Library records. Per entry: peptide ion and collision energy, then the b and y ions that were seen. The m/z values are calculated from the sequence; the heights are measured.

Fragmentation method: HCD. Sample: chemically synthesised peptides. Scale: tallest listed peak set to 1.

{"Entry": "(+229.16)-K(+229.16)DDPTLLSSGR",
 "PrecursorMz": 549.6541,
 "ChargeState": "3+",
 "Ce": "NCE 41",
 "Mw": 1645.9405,
 "m_z": [175.119, 232.140, 294.218, 319.172, 351.731, 406.204, 409.245, 457.771, 508.295, 519.289, 564.837, 621.379, 632.373, 733.420, 736.922, 817.482, 830.473, 945.500, 1060.527],
 "intensity": [0.100, 0.020, 0.020, 0.020, 0.230, 0.070, 1.000, 0.030, 0.110, 0.070, 0.080, 0.020, 0.040, 0.030, 0.030, 0.030, 0.580, 0.030, 0.010],
 "ann": ["y1", "y2", "b1^2", "y3", "b2^2", "y4", "b3^2", "b4^2", "b5^2", "y5", "b6^2", "b7^2", "y6", "y7", "b10^2", "b3", "y8", "y9", "y10"]}

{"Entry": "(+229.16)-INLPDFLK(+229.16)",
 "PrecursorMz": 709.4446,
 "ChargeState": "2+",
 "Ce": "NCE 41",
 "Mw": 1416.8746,
 "m_z": [343.254, 376.276, 457.297, 489.360, 570.381, 636.428, 667.434, 751.455, 782.461, 848.508, 929.529, 961.592, 1042.613, 1075.635],
 "intensity": [0.420, 0.520, 1.000, 0.180, 0.290, 0.400, 0.010, 0.070, 0.260, 0.590, 0.070, 0.080, 0.030, 0.090],
 "ann": ["b1", "y1", "b2", "y2", "b3", "y3", "b4", "y4", "b5", "y5", "b6", "y6", "b7", "y7"]}

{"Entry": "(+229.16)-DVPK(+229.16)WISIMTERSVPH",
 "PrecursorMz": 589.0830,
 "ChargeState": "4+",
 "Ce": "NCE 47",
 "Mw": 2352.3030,
 "m_z": [156.077, 253.130, 345.197, 444.266, 449.792, 541.318, 542.831, 595.331, 599.373, 639.034, 642.889, 668.045, 699.431, 724.374, 764.952, 815.476, 825.421, 879.997, 898.576, 956.462, 1069.546, 1156.578, 1269.662],
 "intensity": [0.800, 0.300, 0.490, 0.370, 1.000, 0.030, 0.350, 0.020, 0.160, 0.120, 0.200, 0.040, 0.070, 0.010, 0.030, 0.050, 0.040, 0.030, 0.010, 0.050, 0.010, 0.050, 0.010],
 "ann": ["y1", "y2", "b1", "b2", "b4^2", "b3", "b5^2", "y5", "b6^2", "b12^3", "b7^2", "b13^3", "b8^2", "y6", "b9^2", "b10^2", "y7", "b11^2", "b4", "y8", "y9", "y10", "y11"]}

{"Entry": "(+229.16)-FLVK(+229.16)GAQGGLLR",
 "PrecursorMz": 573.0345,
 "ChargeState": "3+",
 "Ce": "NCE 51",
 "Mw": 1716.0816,
 "m_z": [175.119, 288.203, 377.239, 401.287, 473.828, 490.323, 502.339, 515.330, 537.857, 589.391, 601.887, 614.390, 630.397, 643.389, 658.908, 670.932, 714.426, 771.447, 1003.670, 1227.773],
 "intensity": [1.000, 0.070, 0.890, 0.030, 0.150, 0.680, 0.250, 0.140, 0.220, 0.300, 0.120, 0.070, 0.150, 0.070, 0.080, 0.020, 0.060, 0.230, 0.010, 0.020],
 "ann": ["y1", "y2", "b1", "y3", "b4^2", "b2", "b5^2", "y5", "b6^2", "b3", "b7^2", "y10^2", "b8^2", "y6", "b9^2", "y11^2", "y7", "y8", "b5", "y10"]}

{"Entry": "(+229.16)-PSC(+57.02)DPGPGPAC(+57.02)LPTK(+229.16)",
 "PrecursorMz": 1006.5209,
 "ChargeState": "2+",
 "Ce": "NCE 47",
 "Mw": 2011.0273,
 "m_z": [327.223, 376.276, 414.255, 477.323, 574.286, 574.376, 687.460, 689.313, 786.365, 843.387, 847.491, 997.461, 1015.581, 1169.655],
 "intensity": [0.030, 0.440, 0.240, 0.150, 0.180, 0.700, 0.090, 1.000, 0.040, 0.200, 0.030, 0.080, 0.030, 0.020],
 "ann": ["b1", "y1", "b2", "y2", "b3", "y3", "y4", "b4", "b5", "b6", "y5", "b8", "y7", "y9"]}

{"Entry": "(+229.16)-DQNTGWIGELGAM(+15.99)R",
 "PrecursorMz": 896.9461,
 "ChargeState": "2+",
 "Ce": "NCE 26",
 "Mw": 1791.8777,
 "m_z": [175.119, 345.197, 473.256, 563.297, 587.299, 688.346, 931.447, 1044.531, 1230.595],
 "intensity": [0.667, 1.000, 0.333, 0.333, 0.333, 0.333, 0.667, 0.667, 0.667],
 "ann": ["y1", "b1", "b2", "y5", "b3", "b4", "b6", "b7", "b9"]}

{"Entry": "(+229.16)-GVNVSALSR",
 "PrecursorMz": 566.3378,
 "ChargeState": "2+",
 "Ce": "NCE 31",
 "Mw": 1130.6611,
 "m_z": [175.119, 262.151, 287.192, 375.235, 386.260, 446.272, 500.303, 533.304, 599.371, 632.373, 686.403, 746.416, 757.441, 845.484, 870.525, 957.557],
 "intensity": [0.760, 0.100, 0.150, 0.040, 0.180, 0.050, 0.230, 0.160, 0.270, 0.100, 0.320, 0.290, 1.000, 0.120, 0.610, 0.500],
 "ann": ["y1", "y2", "b1", "y3", "b2", "y4", "b3", "y5", "b4", "y6", "b5", "y7", "b6", "y8", "b7", "b8"]}

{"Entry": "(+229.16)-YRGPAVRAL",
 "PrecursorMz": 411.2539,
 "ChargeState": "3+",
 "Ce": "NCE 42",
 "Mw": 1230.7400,
 "m_z": [132.102, 203.139, 275.171, 303.682, 313.703, 342.214, 352.208, 359.240, 387.727, 393.234, 420.264, 437.261, 458.309, 529.346, 626.398, 683.420, 774.446, 873.514],
 "intensity": [0.352, 0.148, 0.489, 0.193, 0.114, 0.341, 0.080, 0.182, 0.943, 0.670, 0.114, 0.250, 0.523, 1.000, 0.364, 0.523, 0.125, 0.068],
 "ann": ["y1", "y2", "b2^2", "b3^2", "y6^2", "y7^2", "b4^2", "y3", "b5^2", "b1", "y8^2", "b6^2", "y4", "y5", "y6", "y7", "b5", "b6"]}

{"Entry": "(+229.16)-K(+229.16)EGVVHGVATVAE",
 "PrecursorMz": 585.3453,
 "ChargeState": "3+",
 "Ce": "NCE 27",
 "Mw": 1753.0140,
 "m_z": [148.060, 219.098, 318.166, 486.318, 554.848, 583.358, 632.893, 668.411, 718.935, 768.469, 803.988],
 "intensity": [0.556, 1.000, 0.111, 0.222, 0.444, 0.444, 0.667, 0.556, 0.444, 0.222, 0.111],
 "ann": ["y1", "y2", "y3", "b5^2", "b6^2", "b7^2", "b8^2", "b9^2", "b10^2", "b11^2", "b12^2"]}

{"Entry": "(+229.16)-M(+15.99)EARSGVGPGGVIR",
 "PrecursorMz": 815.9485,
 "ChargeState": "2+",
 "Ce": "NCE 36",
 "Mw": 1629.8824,
 "m_z": [175.119, 288.203, 377.206, 387.271, 444.293, 501.314, 506.248, 527.809, 563.328, 598.367, 622.816, 627.849, 655.389, 672.351, 728.893, 733.386, 811.478, 898.510, 1125.649, 1254.691],
 "intensity": [1.000, 0.070, 0.040, 0.030, 0.040, 0.020, 0.030, 0.040, 0.760, 0.100, 0.030, 0.250, 0.170, 0.050, 0.060, 0.040, 0.230, 0.300, 0.100, 0.040],
 "ann": ["y1", "y2", "b1", "y3", "y4", "y5", "b2", "y11^2", "y12^2", "y6", "b11^2", "y13^2", "y7", "b12^2", "b13^2", "b4", "y9", "y10", "y12", "y13"]}

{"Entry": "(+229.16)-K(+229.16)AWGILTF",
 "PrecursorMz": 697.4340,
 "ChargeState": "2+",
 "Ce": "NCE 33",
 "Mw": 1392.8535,
 "m_z": [166.086, 267.134, 380.218, 451.287, 507.829, 564.371, 587.428, 614.895, 658.465, 844.545, 901.566, 1014.650, 1127.734],
 "intensity": [0.060, 0.200, 0.020, 0.380, 1.000, 1.000, 0.060, 0.500, 0.040, 0.030, 0.060, 0.090, 0.050],
 "ann": ["y1", "y2", "y3", "b4^2", "b5^2", "b6^2", "b1", "b7^2", "b2", "b3", "b4", "b5", "b6"]}

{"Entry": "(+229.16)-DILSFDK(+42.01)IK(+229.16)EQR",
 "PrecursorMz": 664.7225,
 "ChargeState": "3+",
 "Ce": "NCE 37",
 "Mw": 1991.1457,
 "m_z": [175.119, 303.178, 345.197, 432.220, 451.785, 458.281, 536.837, 571.365, 658.397, 667.885, 711.401, 767.943, 780.974, 789.478, 805.466, 824.485, 845.495, 902.562, 909.524, 920.493, 1090.598],
 "intensity": [0.230, 0.480, 0.310, 0.040, 0.040, 0.200, 1.000, 0.190, 0.180, 0.060, 0.120, 0.140, 0.220, 0.080, 0.050, 0.180, 0.300, 0.050, 0.220, 0.500, 0.050],
 "ann": ["y1", "y2", "b1", "y3", "y5^2", "b2", "y6^2", "b3", "b4", "y8^2", "y9^2", "y10^2", "b9^2", "y4", "b5", "y11^2", "b10^2", "y5", "b11^2", "b6", "b7"]}

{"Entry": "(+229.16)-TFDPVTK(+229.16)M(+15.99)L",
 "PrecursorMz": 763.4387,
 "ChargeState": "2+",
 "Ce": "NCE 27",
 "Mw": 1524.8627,
 "m_z": [331.218, 478.286, 593.313, 624.374, 636.395, 697.891, 737.443, 789.434, 890.482, 933.564, 1048.591, 1195.659],
 "intensity": [0.090, 0.060, 1.000, 0.110, 0.020, 0.090, 0.040, 0.040, 0.020, 0.490, 0.030, 0.030],
 "ann": ["b1", "b2", "b3", "b7^2", "y3", "b8^2", "y4", "b5", "b6", "y6", "y7", "y8"]}

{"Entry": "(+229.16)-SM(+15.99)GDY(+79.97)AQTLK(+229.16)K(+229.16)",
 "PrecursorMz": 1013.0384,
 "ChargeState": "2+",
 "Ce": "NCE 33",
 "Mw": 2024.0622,
 "m_z": [317.202, 376.276, 464.238, 521.259, 636.286, 695.399, 733.534, 781.423, 825.404, 846.618, 854.941, 879.316, 947.665, 950.353, 1075.724, 1078.411, 1146.761, 1389.791, 1561.839, 1649.801],
 "intensity": [0.560, 1.000, 0.300, 0.110, 0.730, 0.360, 0.620, 0.170, 0.380, 0.430, 0.220, 0.140, 0.330, 0.110, 0.180, 0.110, 0.200, 0.550, 0.300, 0.190],
 "ann": ["b1", "y1", "b2", "b3", "b4", "y7^2", "y2", "y9^2", "b10^2", "y3", "y10^2", "b5", "y4", "b6", "y5", "b7", "y6", "y7", "y9", "b10"]}